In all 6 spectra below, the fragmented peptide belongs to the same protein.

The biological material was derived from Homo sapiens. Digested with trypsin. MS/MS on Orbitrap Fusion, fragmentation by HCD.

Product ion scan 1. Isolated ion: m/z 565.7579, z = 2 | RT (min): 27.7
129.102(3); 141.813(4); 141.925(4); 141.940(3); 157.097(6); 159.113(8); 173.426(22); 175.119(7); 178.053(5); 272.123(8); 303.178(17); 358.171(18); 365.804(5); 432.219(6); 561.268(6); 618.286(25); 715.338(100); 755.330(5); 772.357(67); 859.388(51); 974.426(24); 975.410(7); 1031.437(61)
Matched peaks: {"y1": 175.119, "y2": 303.178, "y3": 432.219, "y4": 561.268, "y5": 618.286, "y6": 715.338, "y6²⁺": 358.171, "y7": 772.357, "y8": 859.388, "y9": 974.426, "y10": 1031.437, "b2": 157.097, "b3": 272.123, "y7-NH3": 755.330, "a2": 129.102}
Hits:
- VGDSGPGEEQR - firm, 99%

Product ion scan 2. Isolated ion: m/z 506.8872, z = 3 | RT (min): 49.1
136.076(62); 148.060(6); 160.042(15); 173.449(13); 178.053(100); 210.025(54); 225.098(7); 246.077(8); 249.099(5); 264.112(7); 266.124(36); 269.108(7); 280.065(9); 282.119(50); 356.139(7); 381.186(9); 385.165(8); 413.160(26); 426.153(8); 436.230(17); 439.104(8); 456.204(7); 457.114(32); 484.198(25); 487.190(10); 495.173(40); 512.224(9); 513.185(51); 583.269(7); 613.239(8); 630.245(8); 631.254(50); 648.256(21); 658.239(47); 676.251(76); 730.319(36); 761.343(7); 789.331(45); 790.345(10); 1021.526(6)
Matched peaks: {"y1": 148.060, "y4": 487.190, "y6": 631.254, "y7": 730.319, "b2": 266.124, "b3": 426.153, "b4": 513.185, "b5": 676.251, "b6": 789.331, "y6-H2O": 613.239, "b2-NH3": 249.099, "b4-H2O": 495.173, "b5-H2O": 658.239, "a5": 648.256, "internal SH": 225.098, "internal GSH": 282.119, "internal SHM": 356.139, "internal VGSH": 381.186, "internal GSHM": 413.160, "imm Y": 136.076}
Hits:
- HQC[+57.0215]SYLVGSHMAE - firm, 99%

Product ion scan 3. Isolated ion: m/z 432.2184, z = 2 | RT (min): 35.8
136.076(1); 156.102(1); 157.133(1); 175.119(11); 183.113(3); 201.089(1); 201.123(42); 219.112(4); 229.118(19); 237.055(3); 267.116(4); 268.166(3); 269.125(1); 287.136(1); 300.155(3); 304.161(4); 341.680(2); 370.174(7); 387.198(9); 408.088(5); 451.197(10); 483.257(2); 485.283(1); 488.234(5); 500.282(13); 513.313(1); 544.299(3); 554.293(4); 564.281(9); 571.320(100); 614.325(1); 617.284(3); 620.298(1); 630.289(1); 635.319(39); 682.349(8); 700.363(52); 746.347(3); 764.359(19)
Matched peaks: {"y1": 175.119, "y2": 304.161, "y3": 451.197, "y4": 564.281, "y5": 635.319, "y6": 764.359, "b2": 229.118, "b3": 300.155, "y2-NH3": 287.136, "y3-CH4SO": 387.198, "y4-CH4SO": 500.282, "y5-CH4SO": 571.320, "y6-CH4SO": 700.363, "y6-H2O": 746.347, "a2": 201.123}
Hits:
- VEALM[+15.9949]ER - firm, 99%

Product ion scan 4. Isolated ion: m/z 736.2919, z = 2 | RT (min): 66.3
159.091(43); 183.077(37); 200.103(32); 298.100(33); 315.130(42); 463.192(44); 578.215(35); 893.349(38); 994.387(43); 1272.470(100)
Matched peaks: {"y4": 463.192, "y5": 578.215, "y7": 893.349, "y8": 994.387, "y10": 1272.470, "b2": 200.103, "b3": 315.130, "b2-NH3": 183.077, "b3-NH3": 298.100, "imm W": 159.091}
Hits:
- AQDYTWEDHGYS - firm, 99%

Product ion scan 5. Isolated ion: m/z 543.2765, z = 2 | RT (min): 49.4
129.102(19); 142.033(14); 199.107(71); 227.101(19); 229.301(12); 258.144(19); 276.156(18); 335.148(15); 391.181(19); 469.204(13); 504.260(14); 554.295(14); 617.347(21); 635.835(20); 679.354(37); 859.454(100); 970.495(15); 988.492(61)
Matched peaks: {"y2": 276.156, "y3": 391.181, "y4": 504.260, "y5": 617.347, "y8": 859.454, "y9": 988.492, "b2": 227.101, "b5": 469.204, "y1-H2O": 129.102, "y2-H2O": 258.144, "y9-H2O": 970.495, "a2": 199.107}
Hits:
- PEGGQLLDEK - firm, 99%

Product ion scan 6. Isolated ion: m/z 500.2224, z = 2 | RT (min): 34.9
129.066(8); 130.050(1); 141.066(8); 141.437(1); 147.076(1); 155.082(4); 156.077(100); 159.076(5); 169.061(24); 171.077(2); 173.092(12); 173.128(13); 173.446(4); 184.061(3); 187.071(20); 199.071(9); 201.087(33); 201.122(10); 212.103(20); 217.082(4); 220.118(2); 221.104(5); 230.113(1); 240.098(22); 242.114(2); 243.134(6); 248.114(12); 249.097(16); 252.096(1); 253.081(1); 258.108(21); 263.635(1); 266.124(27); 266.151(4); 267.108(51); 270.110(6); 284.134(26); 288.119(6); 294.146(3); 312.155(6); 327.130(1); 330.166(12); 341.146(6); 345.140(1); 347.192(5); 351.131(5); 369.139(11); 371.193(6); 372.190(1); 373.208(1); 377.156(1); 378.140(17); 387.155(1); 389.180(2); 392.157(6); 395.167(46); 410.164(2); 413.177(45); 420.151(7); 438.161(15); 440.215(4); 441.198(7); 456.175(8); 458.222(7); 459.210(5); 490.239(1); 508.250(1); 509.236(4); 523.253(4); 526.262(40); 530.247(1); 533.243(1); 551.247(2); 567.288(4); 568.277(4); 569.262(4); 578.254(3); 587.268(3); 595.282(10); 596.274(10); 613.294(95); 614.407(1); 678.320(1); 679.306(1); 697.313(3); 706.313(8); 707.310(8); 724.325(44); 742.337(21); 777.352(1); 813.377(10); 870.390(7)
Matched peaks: {"y1": 156.077, "y2": 284.134, "y3": 413.177, "y4": 526.262, "y4²⁺": 263.635, "y5": 613.294, "y6": 742.337, "y7": 813.377, "y8": 870.390, "b2": 187.071, "b3": 258.108, "b4": 387.155, "b6": 587.268, "y2-H2O": 266.124, "y2-NH3": 267.108, "y3-H2O": 395.167, "y4-H2O": 508.250, "y4-NH3": 509.236, "y5-H2O": 595.282, "y5-NH3": 596.274, "y6-H2O": 724.325, "b2-H2O": 169.061, "b3-H2O": 240.098, "b4-H2O": 369.139, "b5-H2O": 456.175, "b6-H2O": 569.262, "a2": 159.076, "a3": 230.113, "internal GA": 129.066, "internal AE-CO": 173.092, "internal SL-CO": 173.128, "internal ES-H2O": 199.071, "internal AE": 201.087, "internal SL": 201.122, "internal ES": 217.082, "internal LE": 243.134, "internal AES-H2O": 270.110, "internal AES": 288.119, "internal ESL-H2O": 312.155, "internal ESL": 330.166, "internal GAES": 345.140, "internal LEQ": 371.193, "internal SLEQ": 458.222, "internal ESLE": 459.210}
Hits:
- EGAESLEQH - firm, 99%

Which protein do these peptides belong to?
Sestrin-2 (SESN2, P58004).

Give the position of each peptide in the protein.
VGDSGPGEEQR (23-33), EGAESLEQH (56-64), HQCSYLVGSHMAE (123-135), VEALMER (258-264), AQDYTWEDHGYS (339-350), PEGGQLLDEK (357-366).

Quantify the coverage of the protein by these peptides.
Residues covered: 62; residues in the protein: 480; coverage: 13%.